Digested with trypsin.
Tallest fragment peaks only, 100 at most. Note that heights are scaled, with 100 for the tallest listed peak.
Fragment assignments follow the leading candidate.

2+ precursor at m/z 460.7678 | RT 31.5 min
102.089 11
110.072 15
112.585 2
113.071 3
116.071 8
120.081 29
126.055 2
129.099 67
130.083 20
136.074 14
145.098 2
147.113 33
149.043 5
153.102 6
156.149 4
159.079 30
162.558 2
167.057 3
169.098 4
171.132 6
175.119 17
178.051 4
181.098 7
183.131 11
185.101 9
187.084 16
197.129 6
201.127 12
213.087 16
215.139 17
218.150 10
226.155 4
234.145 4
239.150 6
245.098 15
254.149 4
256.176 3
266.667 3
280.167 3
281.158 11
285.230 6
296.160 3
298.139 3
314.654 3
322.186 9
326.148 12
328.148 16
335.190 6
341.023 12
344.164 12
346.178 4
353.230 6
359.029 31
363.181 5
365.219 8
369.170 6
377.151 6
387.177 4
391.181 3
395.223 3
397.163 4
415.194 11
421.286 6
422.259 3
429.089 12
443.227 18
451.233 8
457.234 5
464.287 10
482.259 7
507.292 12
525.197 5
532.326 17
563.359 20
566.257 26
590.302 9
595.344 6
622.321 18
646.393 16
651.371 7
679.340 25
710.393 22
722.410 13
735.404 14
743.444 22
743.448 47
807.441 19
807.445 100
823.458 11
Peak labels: y1 (147.11), y2 (218.15), y3 (365.22), y4 (464.29), y5 (563.36), y6 (710.39), y7 (807.45), y6-CH4SO (646.39), y7-CH4SO (743.45), PM(ox)V internal (344.16), M(ox)VV internal (346.18), PM(ox)VVF internal (590.30), imm(F) (120.08)
Peptide: IPM(ox)VVFAK (0.99)
PTMs: oxidation on M3; Elemental formula: C44H73N9O10S; Calculated monoisotopic mass: 919.5201 Da; Mass error: +1.0 ppm; Share of listed intensity explained: 29%; Cleavages seen: 7 of 7; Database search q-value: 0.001; Observed mass: 919.521 Da; Order not shown by the fragments: none